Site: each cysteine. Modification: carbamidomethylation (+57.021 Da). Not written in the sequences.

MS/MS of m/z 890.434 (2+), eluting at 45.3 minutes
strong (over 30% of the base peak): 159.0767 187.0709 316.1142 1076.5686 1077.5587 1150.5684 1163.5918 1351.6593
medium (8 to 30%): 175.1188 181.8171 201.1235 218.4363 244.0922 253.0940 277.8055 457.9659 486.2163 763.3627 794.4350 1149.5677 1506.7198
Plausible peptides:
1. DAEIGMSPWQVMLFR, probability 99%
Mods: none | Monoisotopic mass: 1778.8484 Da | Share of listed intensity explained: 60% | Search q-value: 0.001 | Specificity: one end was not made by the enzyme | Order not fixed by the main ion series: D1-A2, P8-F14
Labelled peaks: 1076.57 -> y8, 1351.66 -> y11, 1163.59 -> y9, 187.07 -> b2, 316.11 -> b3, 159.08 -> a2, 175.12 -> y1, 486.22 -> b5

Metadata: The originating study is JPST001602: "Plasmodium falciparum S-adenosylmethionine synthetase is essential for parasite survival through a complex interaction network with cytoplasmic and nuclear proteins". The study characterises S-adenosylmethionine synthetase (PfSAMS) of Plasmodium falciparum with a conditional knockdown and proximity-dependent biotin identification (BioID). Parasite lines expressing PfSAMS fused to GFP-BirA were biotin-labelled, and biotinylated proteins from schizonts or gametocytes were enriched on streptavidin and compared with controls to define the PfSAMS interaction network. Digested with trypsin. Fragmentation type: HCD.